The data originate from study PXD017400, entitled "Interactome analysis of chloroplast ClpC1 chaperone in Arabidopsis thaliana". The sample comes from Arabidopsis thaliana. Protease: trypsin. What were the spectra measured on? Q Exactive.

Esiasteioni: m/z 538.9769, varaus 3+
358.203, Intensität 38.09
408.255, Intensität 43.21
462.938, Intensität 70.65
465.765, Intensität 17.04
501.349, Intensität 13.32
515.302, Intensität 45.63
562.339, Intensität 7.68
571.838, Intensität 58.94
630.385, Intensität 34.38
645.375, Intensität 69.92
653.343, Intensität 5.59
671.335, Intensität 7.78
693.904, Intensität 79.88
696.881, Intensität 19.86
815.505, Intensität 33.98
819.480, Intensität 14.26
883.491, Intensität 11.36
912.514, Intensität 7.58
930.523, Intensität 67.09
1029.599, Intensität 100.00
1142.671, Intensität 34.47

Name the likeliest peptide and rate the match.
1. EVPFIVDGKEAGLLK (99%)

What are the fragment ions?
408.255 -> y8++; 462.938 -> y13+++; 465.765 -> y9++; 501.349 -> y5+; 515.302 -> y10++; 571.838 -> y11++; 630.385 -> y6+; 645.375 -> y12++; 693.904 -> y13++; 815.505 -> y8+; 912.514 -> y9-H2O+; 930.523 -> y9+; 1029.599 -> y10+; 1142.671 -> y11+